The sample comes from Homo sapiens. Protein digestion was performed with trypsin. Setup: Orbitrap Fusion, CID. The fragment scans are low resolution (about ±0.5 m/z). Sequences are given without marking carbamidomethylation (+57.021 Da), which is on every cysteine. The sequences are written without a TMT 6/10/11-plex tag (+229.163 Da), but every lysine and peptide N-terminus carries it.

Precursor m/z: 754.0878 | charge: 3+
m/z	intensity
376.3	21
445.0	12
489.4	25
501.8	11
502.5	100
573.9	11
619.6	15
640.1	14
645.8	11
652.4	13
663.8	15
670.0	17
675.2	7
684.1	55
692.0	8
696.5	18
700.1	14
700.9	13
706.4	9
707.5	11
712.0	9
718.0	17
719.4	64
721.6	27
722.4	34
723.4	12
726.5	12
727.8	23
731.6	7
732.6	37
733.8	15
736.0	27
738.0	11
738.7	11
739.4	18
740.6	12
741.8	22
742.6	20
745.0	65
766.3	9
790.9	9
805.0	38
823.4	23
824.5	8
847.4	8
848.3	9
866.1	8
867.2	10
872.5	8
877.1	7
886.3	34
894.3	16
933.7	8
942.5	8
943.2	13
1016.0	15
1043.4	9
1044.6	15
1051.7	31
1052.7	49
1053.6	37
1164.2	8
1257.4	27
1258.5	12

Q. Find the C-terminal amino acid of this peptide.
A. K, lysine.

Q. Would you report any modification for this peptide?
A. The answer is no.

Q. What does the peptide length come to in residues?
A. Peptide length = 14 residues.

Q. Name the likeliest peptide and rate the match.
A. TAKEDFSEAGNYLK, 0.99

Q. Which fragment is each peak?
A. y1 (376.3), b4(2+) (445.0), y2 (489.4), b5(2+) (502.5), b7(2+) (619.6), y3 (652.4), b8(2+) (684.1), b9(2+) (719.4), a3 (731.6), y4 (766.3), b11(2+) (805.0), y5 (823.4), y5 M+1 (824.5), b12(2+) (886.3), y6 (894.3), b13(2+) (943.2)